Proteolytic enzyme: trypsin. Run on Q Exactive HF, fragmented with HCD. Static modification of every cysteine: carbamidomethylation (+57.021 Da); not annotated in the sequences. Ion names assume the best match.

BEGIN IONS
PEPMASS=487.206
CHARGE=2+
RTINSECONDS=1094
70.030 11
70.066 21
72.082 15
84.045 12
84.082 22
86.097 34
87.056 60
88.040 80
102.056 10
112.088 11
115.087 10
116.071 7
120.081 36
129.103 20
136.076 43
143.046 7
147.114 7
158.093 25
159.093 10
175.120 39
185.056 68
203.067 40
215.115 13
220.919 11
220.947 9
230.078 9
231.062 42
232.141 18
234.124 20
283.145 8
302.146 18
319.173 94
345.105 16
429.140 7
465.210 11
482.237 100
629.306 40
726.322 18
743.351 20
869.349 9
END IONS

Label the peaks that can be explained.
y1+ at 175.120; y2+ at 232.141; y3+ at 319.173; y4+ at 482.237; y5+ at 629.306; y6+ at 743.351; b2+ at 231.062; b3+ at 345.105; y1-NH3+ at 158.093; y2-NH3+ at 215.115; y3-NH3+ at 302.146; y4-NH3+ at 465.210; y6-NH3+ at 726.322; a1+ at 88.040; a2+ at 203.067; DN internal at 230.078; imm N at 87.056; imm R-NH3 at 112.088; imm F at 120.081; imm Y at 136.076

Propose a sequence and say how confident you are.
DDNFYSGR
P(correct): 99%